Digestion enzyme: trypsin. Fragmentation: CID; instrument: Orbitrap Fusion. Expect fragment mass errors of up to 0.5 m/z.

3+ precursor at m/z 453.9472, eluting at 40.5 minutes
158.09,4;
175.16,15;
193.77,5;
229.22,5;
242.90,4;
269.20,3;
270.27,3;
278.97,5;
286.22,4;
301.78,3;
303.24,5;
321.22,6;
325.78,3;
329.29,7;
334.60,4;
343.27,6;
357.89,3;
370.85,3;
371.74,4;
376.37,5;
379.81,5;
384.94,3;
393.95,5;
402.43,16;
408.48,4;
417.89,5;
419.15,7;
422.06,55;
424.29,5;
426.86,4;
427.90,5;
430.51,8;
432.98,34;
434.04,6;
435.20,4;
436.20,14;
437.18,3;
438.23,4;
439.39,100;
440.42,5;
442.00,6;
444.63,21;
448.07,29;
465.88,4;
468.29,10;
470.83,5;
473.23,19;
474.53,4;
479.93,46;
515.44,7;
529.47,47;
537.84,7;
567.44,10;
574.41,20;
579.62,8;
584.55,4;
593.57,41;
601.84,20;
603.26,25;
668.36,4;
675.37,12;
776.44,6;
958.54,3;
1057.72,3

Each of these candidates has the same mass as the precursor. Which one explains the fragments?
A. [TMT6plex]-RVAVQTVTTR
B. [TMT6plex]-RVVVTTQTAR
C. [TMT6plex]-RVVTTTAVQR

It is C, [TMT6plex]-RVVTTTAVQR. b and y ions matched in the spectrum: 7 for A, 7 for B and 19 for C.

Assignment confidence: firm, 99%
Fragment annotation: y1 (175.16); y2 (303.24); y3 (402.43); y4 (473.23); y5 (574.41); y6 (675.37); y7 (776.44); y8^2 (438.23); b4^2 (343.27); b5^2 (393.95); b6^2 (444.63); b7 (958.54); b7^2 (479.93); b8 (1057.72); b8^2 (529.47); b9^2 (593.57); y1-17 (158.09); y2-17 (286.22); b2-17 (468.29); b3-17 (567.44); precursor-18^3 (448.07)